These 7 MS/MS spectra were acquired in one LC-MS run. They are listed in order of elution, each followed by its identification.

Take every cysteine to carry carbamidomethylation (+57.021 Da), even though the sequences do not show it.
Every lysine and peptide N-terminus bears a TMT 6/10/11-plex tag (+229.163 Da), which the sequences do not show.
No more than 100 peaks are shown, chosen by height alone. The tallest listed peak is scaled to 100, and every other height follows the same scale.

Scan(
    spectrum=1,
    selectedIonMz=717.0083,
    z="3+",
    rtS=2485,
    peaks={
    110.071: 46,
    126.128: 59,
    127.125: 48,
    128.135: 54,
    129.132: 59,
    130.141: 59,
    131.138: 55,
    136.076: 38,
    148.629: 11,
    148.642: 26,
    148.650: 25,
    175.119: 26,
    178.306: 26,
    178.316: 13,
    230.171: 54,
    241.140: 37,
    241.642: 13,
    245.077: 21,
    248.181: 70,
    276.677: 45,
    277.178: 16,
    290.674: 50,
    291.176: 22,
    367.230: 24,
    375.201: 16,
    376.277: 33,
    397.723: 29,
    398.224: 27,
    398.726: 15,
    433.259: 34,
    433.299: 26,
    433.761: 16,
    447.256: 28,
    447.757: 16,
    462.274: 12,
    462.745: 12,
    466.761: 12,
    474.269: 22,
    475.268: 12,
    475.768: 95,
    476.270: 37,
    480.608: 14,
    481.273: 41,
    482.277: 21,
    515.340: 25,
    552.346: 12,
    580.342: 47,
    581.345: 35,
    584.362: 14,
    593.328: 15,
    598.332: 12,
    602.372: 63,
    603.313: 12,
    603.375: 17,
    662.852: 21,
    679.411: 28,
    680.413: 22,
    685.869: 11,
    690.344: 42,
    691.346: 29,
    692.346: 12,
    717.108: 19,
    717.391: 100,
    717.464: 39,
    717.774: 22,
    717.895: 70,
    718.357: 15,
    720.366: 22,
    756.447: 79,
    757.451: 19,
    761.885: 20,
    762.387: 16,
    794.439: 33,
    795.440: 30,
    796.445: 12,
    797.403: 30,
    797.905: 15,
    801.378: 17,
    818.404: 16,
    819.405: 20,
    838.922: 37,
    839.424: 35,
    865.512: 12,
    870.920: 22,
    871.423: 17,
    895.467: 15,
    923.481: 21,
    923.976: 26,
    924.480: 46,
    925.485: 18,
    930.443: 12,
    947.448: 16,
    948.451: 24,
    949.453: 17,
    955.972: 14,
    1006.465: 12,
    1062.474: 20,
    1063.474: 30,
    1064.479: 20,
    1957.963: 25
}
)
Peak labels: 175.12 (y1), 375.20 (y3), 474.27 (y4), 603.31 (y5), 690.34 (y6), 818.40 (y7), 947.45 (y8), 1062.47 (y9), 367.23 (b1), 481.27 (b2), 241.14 (b2^2+), 580.34 (b3), 290.67 (b3^2+), 679.41 (b4), 794.44 (b5), 397.72 (b5^2+), 923.48 (b6), 801.38 (y7-NH3), 552.35 (a3), 110.07 (immonium H), 136.08 (immonium Y), 230.17 (intact tag), 126.13 (reporter), 127.13 (reporter), 128.14 (reporter), 129.13 (reporter), 130.14 (reporter), 131.14 (reporter), 241.64 (b2^2+ isotope), 291.18 (b3^2+ isotope), 398.22 (b5^2+ isotope), 398.73 (b5^2+ 2nd isotope), 475.27 (y4 isotope), 482.28 (b2 isotope), 581.35 (b3 isotope), 680.41 (b4 isotope), 691.35 (y6 isotope), 692.35 (y6 2nd isotope), 795.44 (b5 isotope), 796.45 (b5 2nd isotope), 819.41 (y7 isotope), 924.48 (b6 isotope), 925.49 (b6 2nd isotope), 948.45 (y8 isotope), 949.45 (y8 2nd isotope), 1063.47 (y9 isotope), 1064.48 (y9 2nd isotope)
Top candidate: HNVVDEYDEQSEVAER picked at isotope +1
Match confidence: 99%
Stretches of unproven order: A14-E15

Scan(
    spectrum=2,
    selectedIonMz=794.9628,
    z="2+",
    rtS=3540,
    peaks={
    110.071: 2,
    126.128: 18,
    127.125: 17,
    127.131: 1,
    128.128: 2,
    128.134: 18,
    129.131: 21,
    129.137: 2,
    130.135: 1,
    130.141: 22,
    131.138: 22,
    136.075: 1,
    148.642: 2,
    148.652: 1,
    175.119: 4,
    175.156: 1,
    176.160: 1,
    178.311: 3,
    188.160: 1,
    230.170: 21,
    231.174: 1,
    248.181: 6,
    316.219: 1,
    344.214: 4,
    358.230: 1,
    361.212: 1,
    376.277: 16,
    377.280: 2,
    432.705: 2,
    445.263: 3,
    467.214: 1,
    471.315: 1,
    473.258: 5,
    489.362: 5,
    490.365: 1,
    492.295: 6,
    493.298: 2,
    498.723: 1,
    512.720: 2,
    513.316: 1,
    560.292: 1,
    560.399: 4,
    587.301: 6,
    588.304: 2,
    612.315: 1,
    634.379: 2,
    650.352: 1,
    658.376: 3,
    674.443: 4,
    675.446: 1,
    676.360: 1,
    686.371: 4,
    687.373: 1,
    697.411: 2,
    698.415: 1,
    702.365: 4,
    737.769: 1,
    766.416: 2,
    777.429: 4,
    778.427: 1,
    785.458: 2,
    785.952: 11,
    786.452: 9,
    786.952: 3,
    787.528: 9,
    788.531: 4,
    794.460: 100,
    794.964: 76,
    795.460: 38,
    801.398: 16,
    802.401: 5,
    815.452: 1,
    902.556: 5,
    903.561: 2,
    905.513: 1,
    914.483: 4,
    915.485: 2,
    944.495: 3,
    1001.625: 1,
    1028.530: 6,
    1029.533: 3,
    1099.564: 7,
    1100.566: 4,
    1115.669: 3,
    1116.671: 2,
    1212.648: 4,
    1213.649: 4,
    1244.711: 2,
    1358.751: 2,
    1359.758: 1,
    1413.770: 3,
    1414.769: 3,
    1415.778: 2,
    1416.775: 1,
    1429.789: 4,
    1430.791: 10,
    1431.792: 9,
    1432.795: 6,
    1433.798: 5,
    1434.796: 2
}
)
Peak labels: 376.28 (y1), 489.36 (y2), 560.40 (y3), 674.44 (y4), 787.53 (y5), 902.56 (y6), 1001.63 (y7), 1115.67 (y8), 1244.71 (y9), 344.21 (b1), 473.26 (b2), 587.30 (b3), 686.37 (b4), 801.40 (b5), 914.48 (b6), 1028.53 (b7), 1099.56 (b8), 1212.65 (b9), 316.22 (a1), 445.26 (a2), 658.38 (a4), 785.46 (p-H2O^2+), 785.95 (p-NH3^2+), 794.46 (p^2+), 230.17 (intact tag), 126.13 (reporter), 127.13 (reporter), 127.13 (reporter), 128.13 (reporter), 128.13 (reporter), 129.13 (reporter), 129.14 (reporter), 130.14 (reporter), 130.14 (reporter), 131.14 (reporter), 231.17 (intact tag isotope), 377.28 (y1 isotope), 490.37 (y2 isotope), 588.30 (b3 isotope), 675.45 (y4 isotope), 687.37 (b4 isotope), 786.45 (p-NH3^2+ isotope), 786.95 (p-NH3^2+ 2nd isotope), 788.53 (y5 isotope), 794.96 (p^2+ isotope), 795.46 (p^2+ 2nd isotope), 802.40 (b5 isotope), 903.56 (y6 isotope), 915.49 (b6 isotope), 1029.53 (b7 isotope), 1100.57 (b8 isotope), 1116.67 (y8 isotope), 1213.65 (b9 isotope)
Top candidate: NENVDLNAIK picked at isotope +1
Match confidence: 99%
Stretches of unproven order: none

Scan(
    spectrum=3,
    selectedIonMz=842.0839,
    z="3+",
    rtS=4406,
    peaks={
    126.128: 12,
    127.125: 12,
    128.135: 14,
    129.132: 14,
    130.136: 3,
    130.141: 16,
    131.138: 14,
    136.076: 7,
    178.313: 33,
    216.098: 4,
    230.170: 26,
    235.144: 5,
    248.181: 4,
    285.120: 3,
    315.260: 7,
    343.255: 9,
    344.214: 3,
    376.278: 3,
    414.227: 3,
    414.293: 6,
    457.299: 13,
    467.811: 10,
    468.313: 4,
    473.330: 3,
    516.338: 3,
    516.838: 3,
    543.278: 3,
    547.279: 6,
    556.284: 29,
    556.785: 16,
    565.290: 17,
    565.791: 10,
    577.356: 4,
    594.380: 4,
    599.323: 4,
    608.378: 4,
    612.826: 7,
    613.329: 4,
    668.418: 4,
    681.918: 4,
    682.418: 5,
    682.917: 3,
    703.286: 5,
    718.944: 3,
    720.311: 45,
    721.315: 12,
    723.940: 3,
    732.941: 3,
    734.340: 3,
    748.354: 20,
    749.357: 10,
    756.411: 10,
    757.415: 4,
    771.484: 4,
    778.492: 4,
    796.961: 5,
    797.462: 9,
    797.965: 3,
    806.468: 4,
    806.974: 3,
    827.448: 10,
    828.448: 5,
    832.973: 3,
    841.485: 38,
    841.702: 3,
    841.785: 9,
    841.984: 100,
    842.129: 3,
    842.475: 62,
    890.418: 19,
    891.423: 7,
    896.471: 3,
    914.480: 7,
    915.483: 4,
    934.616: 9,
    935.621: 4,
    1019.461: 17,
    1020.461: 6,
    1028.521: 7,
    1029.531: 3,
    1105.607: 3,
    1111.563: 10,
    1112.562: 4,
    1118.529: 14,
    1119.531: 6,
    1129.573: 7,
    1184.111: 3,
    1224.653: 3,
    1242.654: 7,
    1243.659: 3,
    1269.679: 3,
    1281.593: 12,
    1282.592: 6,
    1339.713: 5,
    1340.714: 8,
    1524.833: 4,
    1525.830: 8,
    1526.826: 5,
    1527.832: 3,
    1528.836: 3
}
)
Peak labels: 720.31 (y6), 890.42 (y8), 1019.46 (y9), 1118.53 (y10), 1281.59 (y11), 344.21 (b1), 457.30 (b2), 756.41 (b5), 827.45 (b6), 914.48 (b7), 1028.52 (b8), 1129.57 (b9), 1242.65 (b10), 703.29 (y6-NH3), 896.47 (b7-H2O), 1111.56 (b9-H2O), 1224.65 (b10-H2O), 216.10 (internal-NT), 136.08 (immonium Y), 230.17 (intact tag), 126.13 (reporter), 127.13 (reporter), 128.14 (reporter), 129.13 (reporter), 130.14 (reporter), 130.14 (reporter), 131.14 (reporter), 721.32 (y6 isotope), 757.42 (b5 isotope), 828.45 (b6 isotope), 891.42 (y8 isotope), 915.48 (b7 isotope), 1020.46 (y9 isotope), 1029.53 (b8 isotope), 1112.56 (b9-H2O isotope), 1119.53 (y10 isotope), 1243.66 (b10 isotope), 1282.59 (y11 isotope)
Top candidate: NLPSDASNTLYVEGLPSNCSR picked at isotope +1
Match confidence: 99%
Stretches of unproven order: P3-D5, G14-L15, P16-R21

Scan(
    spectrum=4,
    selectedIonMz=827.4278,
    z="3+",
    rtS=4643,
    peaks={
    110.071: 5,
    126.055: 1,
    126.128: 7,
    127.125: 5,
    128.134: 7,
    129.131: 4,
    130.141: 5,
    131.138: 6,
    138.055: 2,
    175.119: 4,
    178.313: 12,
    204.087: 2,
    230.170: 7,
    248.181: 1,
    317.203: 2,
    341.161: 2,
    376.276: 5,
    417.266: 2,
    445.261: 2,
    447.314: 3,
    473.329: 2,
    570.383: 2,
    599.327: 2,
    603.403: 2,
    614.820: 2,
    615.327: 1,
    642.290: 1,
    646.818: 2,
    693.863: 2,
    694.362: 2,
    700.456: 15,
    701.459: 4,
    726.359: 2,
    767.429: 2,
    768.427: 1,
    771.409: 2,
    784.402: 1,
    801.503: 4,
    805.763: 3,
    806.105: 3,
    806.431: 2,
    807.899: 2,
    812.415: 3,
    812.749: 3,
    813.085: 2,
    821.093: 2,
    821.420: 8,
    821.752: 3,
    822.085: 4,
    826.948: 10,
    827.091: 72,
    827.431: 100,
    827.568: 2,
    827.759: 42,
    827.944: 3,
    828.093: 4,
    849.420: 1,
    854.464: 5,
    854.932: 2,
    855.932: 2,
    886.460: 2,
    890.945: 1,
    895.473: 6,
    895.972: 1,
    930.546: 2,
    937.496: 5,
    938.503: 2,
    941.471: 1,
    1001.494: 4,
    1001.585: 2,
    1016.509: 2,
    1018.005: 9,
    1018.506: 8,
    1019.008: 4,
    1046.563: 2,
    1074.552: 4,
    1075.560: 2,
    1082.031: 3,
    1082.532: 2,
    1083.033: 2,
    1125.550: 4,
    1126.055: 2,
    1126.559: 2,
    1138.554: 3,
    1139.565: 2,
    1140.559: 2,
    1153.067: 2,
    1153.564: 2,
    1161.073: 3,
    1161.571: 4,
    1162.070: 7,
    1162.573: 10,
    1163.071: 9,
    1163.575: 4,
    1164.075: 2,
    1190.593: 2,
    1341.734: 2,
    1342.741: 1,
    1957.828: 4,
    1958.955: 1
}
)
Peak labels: 376.28 (y1), 447.31 (y2), 603.40 (y4), 700.46 (y5), 801.50 (y6), 930.55 (y7), 1001.59 (y8), 1341.73 (y11), 767.43 (b5), 854.46 (b6), 1001.49 (b7), 1138.55 (b8), 646.82 (b10^2+), 937.50 (b7-CH4SO), 1074.55 (b8-CH4SO), 805.76 (p-CH4SO^3+), 821.09 (p-H2O^3+), 821.42 (p-NH3^3+), 341.16 (internal-PGW), 642.29 (internal-PGWAET), 110.07 (immonium H), 230.17 (intact tag), 126.13 (reporter), 127.13 (reporter), 128.13 (reporter), 129.13 (reporter), 130.14 (reporter), 131.14 (reporter), 701.46 (y5 isotope), 768.43 (b5 isotope), 806.11 (p-CH4SO^3+ isotope), 821.75 (p-NH3^3+ isotope), 822.09 (p-NH3^3+ 2nd isotope), 938.50 (b7-CH4SO isotope), 1075.56 (b8-CH4SO isotope), 1139.57 (b8 isotope), 1140.56 (b8 2nd isotope), 1342.74 (y11 isotope)
Top candidate: GIGFYSM[Oxidation]HPGWAETPGVAK picked at isotope +1
Match confidence: 90%
Stretches of unproven order: G1-Y5, P9-G10, G16-V17

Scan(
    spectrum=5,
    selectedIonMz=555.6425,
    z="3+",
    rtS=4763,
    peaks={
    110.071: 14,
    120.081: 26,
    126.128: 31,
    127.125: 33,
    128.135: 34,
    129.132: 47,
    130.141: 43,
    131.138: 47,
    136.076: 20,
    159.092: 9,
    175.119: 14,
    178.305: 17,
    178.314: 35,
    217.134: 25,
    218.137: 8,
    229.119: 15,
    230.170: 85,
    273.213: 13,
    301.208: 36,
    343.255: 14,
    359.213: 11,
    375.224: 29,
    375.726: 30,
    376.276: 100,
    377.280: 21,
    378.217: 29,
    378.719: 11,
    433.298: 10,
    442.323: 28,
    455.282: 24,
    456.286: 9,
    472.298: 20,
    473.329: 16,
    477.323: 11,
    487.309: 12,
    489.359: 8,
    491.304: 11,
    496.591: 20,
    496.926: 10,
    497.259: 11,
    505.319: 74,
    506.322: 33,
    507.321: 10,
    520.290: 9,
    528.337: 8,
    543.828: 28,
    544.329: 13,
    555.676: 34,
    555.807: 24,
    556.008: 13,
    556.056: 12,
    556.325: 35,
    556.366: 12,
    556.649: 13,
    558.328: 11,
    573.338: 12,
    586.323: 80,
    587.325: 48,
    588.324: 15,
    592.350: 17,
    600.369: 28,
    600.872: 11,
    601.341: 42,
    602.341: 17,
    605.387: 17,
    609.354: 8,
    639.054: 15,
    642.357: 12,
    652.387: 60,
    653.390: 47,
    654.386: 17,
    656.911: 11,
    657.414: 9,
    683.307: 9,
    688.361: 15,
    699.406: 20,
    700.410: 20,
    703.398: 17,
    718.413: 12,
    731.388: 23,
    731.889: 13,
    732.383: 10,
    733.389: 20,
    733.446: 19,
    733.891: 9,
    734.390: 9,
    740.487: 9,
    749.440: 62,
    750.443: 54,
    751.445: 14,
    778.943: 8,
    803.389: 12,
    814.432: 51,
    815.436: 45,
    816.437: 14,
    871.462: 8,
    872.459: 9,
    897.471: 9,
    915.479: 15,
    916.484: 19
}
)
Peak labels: 376.28 (y1), 505.32 (y2), 652.39 (y3), 749.44 (y4), 375.22 (y4^2+), 301.21 (b1), 455.28 (b3), 586.32 (b4), 699.41 (b5), 814.43 (b6), 915.48 (b7), 487.31 (y2-H2O), 897.47 (b7-H2O), 273.21 (a1), 558.33 (a4), 120.08 (immonium F), 230.17 (intact tag), 126.13 (reporter), 127.13 (reporter), 128.14 (reporter), 129.13 (reporter), 130.14 (reporter), 131.14 (reporter), 375.73 (y4^2+ isotope), 377.28 (y1 isotope), 456.29 (b3 isotope), 506.32 (y2 isotope), 507.32 (y2 2nd isotope), 587.33 (b4 isotope), 588.32 (b4 2nd isotope), 653.39 (y3 isotope), 700.41 (b5 isotope), 750.44 (y4 isotope), 751.45 (y4 2nd isotope), 815.44 (b6 isotope), 816.44 (b6 2nd isotope), 916.48 (b7 isotope)
Top candidate: APGMLDTPFEK picked at isotope +1
Match confidence: 99%
Stretches of unproven order: P2-G3

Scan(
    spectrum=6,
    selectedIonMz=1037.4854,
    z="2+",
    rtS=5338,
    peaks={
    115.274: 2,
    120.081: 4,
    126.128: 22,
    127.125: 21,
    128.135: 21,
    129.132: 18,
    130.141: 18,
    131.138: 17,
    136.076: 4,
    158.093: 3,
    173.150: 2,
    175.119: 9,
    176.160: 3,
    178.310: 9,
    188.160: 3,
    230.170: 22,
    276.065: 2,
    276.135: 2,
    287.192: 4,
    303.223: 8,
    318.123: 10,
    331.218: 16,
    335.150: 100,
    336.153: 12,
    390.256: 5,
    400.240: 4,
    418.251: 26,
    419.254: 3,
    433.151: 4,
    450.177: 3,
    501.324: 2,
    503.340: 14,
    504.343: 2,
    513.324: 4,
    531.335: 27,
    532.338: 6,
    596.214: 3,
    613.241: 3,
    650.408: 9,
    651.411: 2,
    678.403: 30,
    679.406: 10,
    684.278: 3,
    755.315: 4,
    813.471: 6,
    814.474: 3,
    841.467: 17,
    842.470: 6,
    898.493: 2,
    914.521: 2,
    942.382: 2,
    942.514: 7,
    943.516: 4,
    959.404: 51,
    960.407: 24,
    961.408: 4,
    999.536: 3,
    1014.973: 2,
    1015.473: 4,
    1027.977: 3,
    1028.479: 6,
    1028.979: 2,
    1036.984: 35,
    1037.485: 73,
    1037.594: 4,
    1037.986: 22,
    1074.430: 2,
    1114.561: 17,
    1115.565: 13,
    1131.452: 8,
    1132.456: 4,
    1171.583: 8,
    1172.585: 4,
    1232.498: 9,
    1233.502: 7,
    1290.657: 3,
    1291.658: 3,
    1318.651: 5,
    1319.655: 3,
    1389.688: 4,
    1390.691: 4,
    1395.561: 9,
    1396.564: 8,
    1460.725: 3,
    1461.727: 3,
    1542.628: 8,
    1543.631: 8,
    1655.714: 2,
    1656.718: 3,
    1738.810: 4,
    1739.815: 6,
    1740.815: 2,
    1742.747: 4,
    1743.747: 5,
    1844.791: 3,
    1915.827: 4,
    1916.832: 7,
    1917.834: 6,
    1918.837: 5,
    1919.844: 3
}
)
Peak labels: 175.12 (y1), 335.15 (y2), 450.18 (y3), 613.24 (y4), 684.28 (y5), 755.32 (y6), 959.40 (y8), 1074.43 (y9), 1131.45 (y10), 1232.50 (y11), 1395.56 (y12), 1542.63 (y13), 1655.71 (y14), 1742.75 (y15), 331.22 (b1), 418.25 (b2), 531.34 (b3), 678.40 (b4), 841.47 (b5), 942.51 (b6), 999.54 (b7), 1114.56 (b8), 1171.58 (b9), 1318.65 (b10), 1389.69 (b11), 1460.73 (b12), 1738.81 (b14), 158.09 (y1-NH3), 318.12 (y2-NH3), 433.15 (y3-NH3), 596.21 (y4-NH3), 942.38 (y8-NH3), 400.24 (b2-H2O), 513.32 (b3-H2O), 303.22 (a1), 390.26 (a2), 503.34 (a3), 650.41 (a4), 813.47 (a5), 914.52 (a6), 1290.66 (a10), 1027.98 (p-H2O^2+), 1028.48 (p-NH3^2+), 1036.98 (p^2+), 276.07 (internal-DC), 276.14 (internal-GFA), 120.08 (immonium F), 136.08 (immonium Y), 230.17 (intact tag), 126.13 (reporter), 127.13 (reporter), 128.14 (reporter), 129.13 (reporter), 130.14 (reporter), 131.14 (reporter), 336.15 (y2 isotope), 419.25 (b2 isotope), 504.34 (a3 isotope), 532.34 (b3 isotope), 651.41 (a4 isotope), 679.41 (b4 isotope), 814.47 (a5 isotope), 842.47 (b5 isotope), 943.52 (b6 isotope), 960.41 (y8 isotope), 961.41 (y8 2nd isotope), 1028.98 (p-NH3^2+ isotope), 1037.49 (p^2+ isotope), 1037.99 (p^2+ 2nd isotope), 1115.57 (b8 isotope), 1132.46 (y10 isotope), 1172.59 (b9 isotope), 1233.50 (y11 isotope), 1291.66 (a10 isotope), 1319.66 (b10 isotope), 1390.69 (b11 isotope), 1396.56 (y12 isotope), 1461.73 (b12 isotope), 1543.63 (y13 isotope), 1656.72 (y14 isotope), 1739.82 (b14 isotope), 1740.82 (b14 2nd isotope), 1743.75 (y15 isotope)
Top candidate: TSLFYTGDGFAAYDCR picked at isotope +1
Match confidence: 99%
Stretches of unproven order: none

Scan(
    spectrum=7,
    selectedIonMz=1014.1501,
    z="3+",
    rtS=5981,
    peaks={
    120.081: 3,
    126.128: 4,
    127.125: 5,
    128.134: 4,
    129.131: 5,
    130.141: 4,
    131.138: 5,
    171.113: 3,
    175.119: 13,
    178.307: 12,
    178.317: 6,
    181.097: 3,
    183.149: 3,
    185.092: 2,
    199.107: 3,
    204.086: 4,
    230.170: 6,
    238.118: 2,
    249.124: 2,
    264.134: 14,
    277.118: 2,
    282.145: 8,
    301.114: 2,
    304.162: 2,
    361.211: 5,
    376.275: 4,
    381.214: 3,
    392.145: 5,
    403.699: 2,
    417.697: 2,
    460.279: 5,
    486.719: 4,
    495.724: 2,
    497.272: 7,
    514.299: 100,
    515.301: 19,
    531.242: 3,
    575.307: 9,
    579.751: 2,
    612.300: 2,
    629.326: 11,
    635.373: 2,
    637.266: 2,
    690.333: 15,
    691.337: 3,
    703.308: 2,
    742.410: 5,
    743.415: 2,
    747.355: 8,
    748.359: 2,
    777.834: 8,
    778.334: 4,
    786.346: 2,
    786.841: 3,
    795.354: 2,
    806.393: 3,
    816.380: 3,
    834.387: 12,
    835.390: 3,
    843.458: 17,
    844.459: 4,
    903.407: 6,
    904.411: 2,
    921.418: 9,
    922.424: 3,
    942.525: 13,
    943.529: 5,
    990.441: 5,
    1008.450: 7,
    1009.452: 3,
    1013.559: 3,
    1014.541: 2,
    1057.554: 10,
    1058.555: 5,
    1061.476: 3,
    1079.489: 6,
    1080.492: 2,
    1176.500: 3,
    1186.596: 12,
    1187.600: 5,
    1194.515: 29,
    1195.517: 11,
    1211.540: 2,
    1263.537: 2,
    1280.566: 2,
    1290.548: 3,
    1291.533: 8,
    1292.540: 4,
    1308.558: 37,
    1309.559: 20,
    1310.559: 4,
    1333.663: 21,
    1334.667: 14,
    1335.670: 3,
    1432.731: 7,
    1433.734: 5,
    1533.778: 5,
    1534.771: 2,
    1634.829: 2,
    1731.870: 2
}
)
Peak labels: 175.12 (y1), 304.16 (y2), 514.30 (y4), 629.33 (y5), 742.41 (y6), 843.46 (y7), 942.53 (y8), 1057.55 (y9), 1186.60 (y10), 1333.66 (y11), 1432.73 (y12), 1533.78 (y13), 1634.83 (y14), 1731.87 (y15), 361.21 (b1), 460.28 (b2), 575.31 (b3), 690.33 (b4), 747.36 (b5), 834.39 (b6), 921.42 (b7), 1008.45 (b8), 1079.49 (b9), 1194.52 (b10), 1308.56 (b11), 497.27 (y4-NH3), 612.30 (y5-NH3), 816.38 (b6-H2O), 903.41 (b7-H2O), 990.44 (b8-H2O), 1061.48 (b9-H2O), 1176.50 (b10-H2O), 1290.55 (b11-H2O), 1291.53 (b11-NH3), 806.39 (a6), 1280.57 (a11), 171.11 (internal-PT-CO), 181.10 (internal-PT-H2O), 199.11 (internal-PT), 249.12 (internal-FE-CO), 277.12 (internal-FE), 301.11 (internal-ADN), 392.15 (internal-FED), 120.08 (immonium F), 230.17 (intact tag), 126.13 (reporter), 127.13 (reporter), 128.13 (reporter), 129.13 (reporter), 130.14 (reporter), 131.14 (reporter), 515.30 (y4 isotope), 691.34 (b4 isotope), 743.42 (y6 isotope), 748.36 (b5 isotope), 835.39 (b6 isotope), 844.46 (y7 isotope), 904.41 (b7-H2O isotope), 922.42 (b7 isotope), 943.53 (y8 isotope), 1009.45 (b8 isotope), 1058.56 (y9 isotope), 1080.49 (b9 isotope), 1187.60 (y10 isotope), 1195.52 (b10 isotope), 1292.54 (b11-NH3 isotope), 1309.56 (b11 isotope), 1310.56 (b11 2nd isotope), 1334.67 (y11 isotope), 1335.67 (y11 2nd isotope), 1433.73 (y12 isotope), 1534.77 (y13 isotope)
Top candidate: MVDDGSSSADNPTTVFEDVTLDPIER picked at isotope +1
Match confidence: 99%
Stretches of unproven order: P23-I24

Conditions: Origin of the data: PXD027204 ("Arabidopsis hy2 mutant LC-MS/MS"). The analysed material came from Arabidopsis thaliana. The study asks how the phytochromobilin synthase gene HY2 takes part in the salt stress response of Arabidopsis. Seedlings of wild type (Col-4) and the hy2 mutant were treated with 200 mM NaCl or water (mock) for 5 h. Proteins were compared by TMT6-labelled quantitative proteomics with peptide pre-fractionation. Experimental condition: strain: Col-4; material: seedlings; genotype: wild type; medium: half-strength Murashige and Skoog, 1% sucrose, agar; fraction: 5. Protease: trypsin. Setup: Orbitrap Fusion Lumos, HCD.